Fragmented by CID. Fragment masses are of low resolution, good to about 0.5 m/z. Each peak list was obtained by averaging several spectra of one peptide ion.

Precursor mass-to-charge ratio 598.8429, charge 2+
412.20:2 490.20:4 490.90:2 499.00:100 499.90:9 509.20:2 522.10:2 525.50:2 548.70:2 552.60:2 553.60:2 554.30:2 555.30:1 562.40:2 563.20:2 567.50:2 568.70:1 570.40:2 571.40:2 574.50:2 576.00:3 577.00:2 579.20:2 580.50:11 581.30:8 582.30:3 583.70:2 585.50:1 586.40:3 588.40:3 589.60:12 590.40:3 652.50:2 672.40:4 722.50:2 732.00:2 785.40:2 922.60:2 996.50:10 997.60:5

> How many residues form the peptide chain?
The peptide has 10 residues.

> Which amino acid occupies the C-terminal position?
Lysine, i.e. K.

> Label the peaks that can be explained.
* 996.50 = y8
* 499.00 = y8^2+
* 589.60 = p-H2O^2+
* 997.60 = y8 13C

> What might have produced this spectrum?
  TVPNIFIHQK	0.99

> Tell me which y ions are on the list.
y8.

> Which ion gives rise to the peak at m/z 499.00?
The peak at m/z 499.00 comes from y8^2+, that is, the last 8 residues (PNIFIHQK), charge 2+.

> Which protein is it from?
Glutaredoxin-1 (grx1, O36032), residues 68 to 77.

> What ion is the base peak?
At m/z 499.00: y8^2+, corresponding to the last 8 residues (PNIFIHQK), charge 2+.